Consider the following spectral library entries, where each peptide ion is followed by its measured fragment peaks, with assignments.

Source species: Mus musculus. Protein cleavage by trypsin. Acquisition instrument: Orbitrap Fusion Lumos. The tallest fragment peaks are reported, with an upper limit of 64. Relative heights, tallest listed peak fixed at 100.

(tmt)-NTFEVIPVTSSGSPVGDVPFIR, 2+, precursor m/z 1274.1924
120.081	3	F immonium
158.093	4	y1-17
169.134	6	internal-PV-28
175.119	21	y1
188.160	2	?
197.129	7	internal-PV
217.134	6	internal-PF-28
228.171	2	?
230.170	24	whole tag
233.165	3	internal-FI-28
245.129	9	internal-PF
248.181	2	?
249.124	2	internal-TF
261.160	2	internal-FI
271.177	5	y2-17
273.211	2	?
277.119	2	internal-FE
278.540	2	?
288.204	3	y2
298.176	4	internal-PVT
315.000	2	?
316.219	8	a1
344.199	2	internal-VPF
344.213	21	b1
350.999	2	?
358.213	6	internal-PFI
369.177	13	internal-PVGD
373.242	2	?
378.166	2	internal-TFE
401.235	2	?
417.266	10	a2
418.246	3	y3-17
427.250	2	b2-18
445.261	19	b2
515.298	11	y4-17
532.325	19	y4
548.305	4	?
564.335	7	a3
574.321	2	b3-18
592.330	22	b3
598.285	3	?
614.365	3	y5-17
616.294	2	?
631.354	4	?
631.393	59	y5
656.374	2	?
693.335	4	?
693.378	25	a4
703.363	3	b4-18
704.344	4	b4-17
721.373	100	b4
792.446	13	a5
820.441	37	b5
905.530	3	a6
933.526	11	b6
984.467	3	?
999.566	4	y9
1152.162	3	?
1419.731	2	?
1429.675	2	?
1614.848	13	y16
1615.854	16	y16 isotope
1728.944	4	?
1810.293	2	?
Chance of being right: 99%

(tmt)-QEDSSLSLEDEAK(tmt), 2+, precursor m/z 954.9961
139.449	6	?
160.209	8	?
160.370	6	?
175.119	9	?
175.157	8	?
176.160	8	?
181.897	7	?
188.160	8	?
192.052	7	?
207.822	6	?
227.289	7	?
230.171	100	whole tag
245.077	8	internal-ED
247.197	8	?
265.809	7	?
267.064	7	?
305.733	8	?
330.234	23	a1
358.229	41	b1
376.277	34	y1
447.314	27	y2
457.394	6	?
457.600	6	?
487.273	25	b2
576.356	39	y3
602.299	59	b3
602.961	8	?
675.111	7	?
677.687	7	?
689.330	15	b4
691.384	17	y4
748.366	17	a5
758.351	12	b5-18
776.362	36	b5
820.426	15	y5
861.450	10	a6
884.504	8	?
889.446	15	b6
933.511	11	y6
976.478	15	b7
1003.850	8	?
1020.539	10	y7
1133.630	9	y8
1139.263	7	?
1201.137	7	?
1209.255	8	?
1333.630	16	b10
1399.803	8	?
1754.879	8	?
Chance of being right: 99%